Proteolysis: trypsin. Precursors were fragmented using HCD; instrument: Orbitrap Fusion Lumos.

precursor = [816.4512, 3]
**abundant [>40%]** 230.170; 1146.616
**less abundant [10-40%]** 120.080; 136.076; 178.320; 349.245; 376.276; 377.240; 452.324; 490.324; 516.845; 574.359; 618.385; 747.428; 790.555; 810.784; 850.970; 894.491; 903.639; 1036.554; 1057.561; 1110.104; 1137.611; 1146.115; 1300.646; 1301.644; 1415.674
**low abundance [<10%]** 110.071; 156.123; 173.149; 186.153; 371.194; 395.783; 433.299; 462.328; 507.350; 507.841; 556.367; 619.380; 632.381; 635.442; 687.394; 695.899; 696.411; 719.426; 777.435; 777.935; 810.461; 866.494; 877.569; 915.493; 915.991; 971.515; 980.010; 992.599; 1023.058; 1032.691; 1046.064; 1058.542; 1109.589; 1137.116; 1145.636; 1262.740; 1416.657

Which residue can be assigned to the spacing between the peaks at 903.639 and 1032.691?
Observed difference: 129.052. Matching residue: glutamate (E). Residue mass: 129.043.

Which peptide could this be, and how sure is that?
[+229.1629]-FLQEFYQDDELGK[+229.1629]K[+229.1629]
Chance of being right: 0.99

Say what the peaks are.
y1 at 376.276; y3 at 790.555; y3^2 at 395.783; y4 at 903.639; y4^2 at 452.324; y5 at 1032.691; y5^2 at 516.845; y6^2 at 574.359; y7 at 1262.740; y8^2 at 695.899; y9^2 at 777.435; y10^2 at 850.970; y11^2 at 915.493; b1 at 377.240; b2 at 490.324; b3 at 618.385; b4 at 747.428; b5 at 894.491; b6 at 1057.561; b8 at 1300.646; b9 at 1415.674; b13^2 at 1036.554; y5-H2O^2 at 507.841; y8-NH3^2 at 687.394; a1 at 349.245; a2 at 462.328; a4 at 719.426; precursor-H2O^3 at 810.461; precursor-NH3^3 at 810.784; internal LQE at 371.194; immonium F at 120.080; immonium Y at 136.076; cleaved tag at 230.170; y9^2+i at 777.935; y11^2+i at 915.991; b8+i at 1301.644